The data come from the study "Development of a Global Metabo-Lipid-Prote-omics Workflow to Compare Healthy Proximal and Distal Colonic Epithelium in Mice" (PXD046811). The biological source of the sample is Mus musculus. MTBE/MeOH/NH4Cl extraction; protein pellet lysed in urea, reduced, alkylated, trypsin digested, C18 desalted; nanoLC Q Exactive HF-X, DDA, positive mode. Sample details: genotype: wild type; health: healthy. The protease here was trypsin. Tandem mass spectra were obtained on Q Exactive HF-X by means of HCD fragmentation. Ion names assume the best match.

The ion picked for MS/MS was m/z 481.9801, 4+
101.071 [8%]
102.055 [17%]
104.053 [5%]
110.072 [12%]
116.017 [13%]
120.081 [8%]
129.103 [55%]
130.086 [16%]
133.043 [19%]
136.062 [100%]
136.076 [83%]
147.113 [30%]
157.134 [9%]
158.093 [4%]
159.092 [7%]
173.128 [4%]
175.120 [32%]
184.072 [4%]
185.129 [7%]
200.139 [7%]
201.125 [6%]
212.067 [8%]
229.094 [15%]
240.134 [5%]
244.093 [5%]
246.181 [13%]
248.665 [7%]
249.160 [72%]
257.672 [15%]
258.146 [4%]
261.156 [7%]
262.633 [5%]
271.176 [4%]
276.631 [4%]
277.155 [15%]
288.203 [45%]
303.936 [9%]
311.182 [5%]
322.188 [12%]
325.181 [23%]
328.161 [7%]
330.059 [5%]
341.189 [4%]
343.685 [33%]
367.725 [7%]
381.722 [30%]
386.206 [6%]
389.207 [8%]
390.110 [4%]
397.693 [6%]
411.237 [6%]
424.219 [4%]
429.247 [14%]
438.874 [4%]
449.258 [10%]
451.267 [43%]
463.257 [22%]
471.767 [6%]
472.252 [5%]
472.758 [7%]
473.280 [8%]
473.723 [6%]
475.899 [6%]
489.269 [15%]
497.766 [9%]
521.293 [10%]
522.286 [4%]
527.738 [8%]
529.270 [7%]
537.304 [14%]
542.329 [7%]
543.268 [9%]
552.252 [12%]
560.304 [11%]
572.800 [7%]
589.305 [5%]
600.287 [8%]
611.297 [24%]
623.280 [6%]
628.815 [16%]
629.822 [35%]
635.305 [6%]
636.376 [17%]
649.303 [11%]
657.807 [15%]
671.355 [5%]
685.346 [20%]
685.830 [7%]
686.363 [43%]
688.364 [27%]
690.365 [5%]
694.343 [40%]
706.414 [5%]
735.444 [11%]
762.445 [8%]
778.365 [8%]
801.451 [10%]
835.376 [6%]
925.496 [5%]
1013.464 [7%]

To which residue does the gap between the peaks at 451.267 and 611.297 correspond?
They sit 160.030 apart, and that matches cysteine (C) with carbamidomethylation (residue mass 160.031).

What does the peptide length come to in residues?
A total of 14 residues.

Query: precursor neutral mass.
1923.891 Da, obtained as 4 × (m/z − 1.00728).

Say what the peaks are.
ion	m/z
y_1	175.120
y_2	288.203
y_3	451.267
y_4	611.297
b_4	521.293
b_4^2+	261.156
b_5^2+	325.181
b_6	762.445
b_6^2+	381.722
b_7	925.496
b_7^2+	463.257
b_8^2+	543.268
b_9^2+	600.287
b_10^2+	657.807
b_10^3+	438.874
y_1-NH3	158.093
y_2-NH3	271.176
b_10-NH3^2+	649.303
internal C[+57.0215]ND	390.110
Imm-Q	101.071
Imm-H	110.072
Imm-C(cam)	133.043
Imm-Y	136.076

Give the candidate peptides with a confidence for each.
IRNHQLYC[+57.0215]NDC[+57.0215]YLR 99%
Probably co-isolated: NNVVINYK/2 at m/z 482.27, with y_1 147.113, b_2 229.094, b_3 328.161, y_3 424.219, y_4 537.304, y_5 636.376, y_6 735.444